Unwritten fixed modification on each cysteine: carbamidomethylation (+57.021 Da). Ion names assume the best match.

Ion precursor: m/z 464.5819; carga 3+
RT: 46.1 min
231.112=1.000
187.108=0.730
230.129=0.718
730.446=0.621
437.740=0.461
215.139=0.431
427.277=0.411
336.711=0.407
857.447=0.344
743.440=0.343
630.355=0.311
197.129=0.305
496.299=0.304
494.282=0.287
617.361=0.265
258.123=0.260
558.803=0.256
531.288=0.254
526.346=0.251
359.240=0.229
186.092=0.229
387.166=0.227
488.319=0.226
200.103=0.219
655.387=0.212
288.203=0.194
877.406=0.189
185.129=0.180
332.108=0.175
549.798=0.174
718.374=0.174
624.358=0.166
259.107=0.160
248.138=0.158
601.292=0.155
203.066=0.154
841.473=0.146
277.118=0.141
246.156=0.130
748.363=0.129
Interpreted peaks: 437.74 y7^2, 427.28 y3-NH3, 336.71 y5^2, 857.45 y7-NH3, 494.28 y8^2, 258.12 b2-H2O, 558.80 y9^2, 526.35 y4-NH3, 387.17 b3-H2O, 655.39 y5-NH3, 332.11 internal SDE, 549.80 y9-H2O^2, 259.11 b2-NH3, 248.14 a2
Peptide candidates:
1. QFEISDEVLRR 90%
Modifications: none; Elemental formula: C60H98N18O20; Theoretical neutral mass: 1390.7205 Da; Precursor mass error: +2.4 ppm; Bonds covered: 4 of 10; Protein: 40S ribosomal protein S6 (LMXM_21_1780, E9AVH4); Measured neutral mass: 1390.724 Da

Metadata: Origin (species): Leishmania mexicana MHOM/GT/2001/U1103. The protease used was trypsin. The instrument in this experiment was Q Exactive; ions were fragmented by HCD.